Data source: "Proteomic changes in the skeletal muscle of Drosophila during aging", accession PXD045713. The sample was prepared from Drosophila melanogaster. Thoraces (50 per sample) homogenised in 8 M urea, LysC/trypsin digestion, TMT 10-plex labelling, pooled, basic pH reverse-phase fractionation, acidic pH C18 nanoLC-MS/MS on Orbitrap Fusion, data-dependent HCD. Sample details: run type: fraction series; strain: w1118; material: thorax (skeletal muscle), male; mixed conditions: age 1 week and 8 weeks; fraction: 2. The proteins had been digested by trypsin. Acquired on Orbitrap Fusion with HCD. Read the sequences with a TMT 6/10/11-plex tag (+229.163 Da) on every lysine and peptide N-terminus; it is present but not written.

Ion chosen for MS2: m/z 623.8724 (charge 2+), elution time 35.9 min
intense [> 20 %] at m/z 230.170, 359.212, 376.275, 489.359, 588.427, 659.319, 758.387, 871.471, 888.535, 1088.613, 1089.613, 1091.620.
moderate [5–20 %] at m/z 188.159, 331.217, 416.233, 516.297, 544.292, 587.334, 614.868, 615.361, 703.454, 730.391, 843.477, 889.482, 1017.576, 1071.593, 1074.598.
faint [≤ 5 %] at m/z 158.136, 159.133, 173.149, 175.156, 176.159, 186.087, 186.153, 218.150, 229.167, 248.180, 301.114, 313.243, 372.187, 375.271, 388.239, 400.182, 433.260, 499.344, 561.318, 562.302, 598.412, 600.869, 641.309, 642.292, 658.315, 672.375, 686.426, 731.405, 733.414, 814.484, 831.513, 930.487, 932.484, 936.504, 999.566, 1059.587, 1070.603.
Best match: EGQDVIK [very strong]
Mods: only the fixed ones
Molecular formula: C49[13C]8H97N11[15N]2O17
Calculated mass: 1245.7334 Da
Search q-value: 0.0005
Neutral mass: 1245.730 Da
Residues the ladder does not order: none
Interpreted peaks: 186.087 internal GQ; 230.170 tag ion; 301.114 internal GQD; 331.217 a1+; 359.212 b1+; 376.275 y1+; 388.239 a2+; 400.182 internal GQDV; 416.233 b2+; 489.359 y2+; 516.297 a3+; 544.292 b3+; 588.427 y3+; 614.868 precursor-H2O++; 615.361 precursor-NH3++; 641.309 b4-H2O+; 642.292 b4-NH3+; 659.319 b4+; 686.426 y4-NH3+; 703.454 y4+; 730.391 a5+; 758.387 b5+; 814.484 y5-NH3+; 831.513 y5+; 843.477 a6+; 871.471 b6+; 888.535 y6+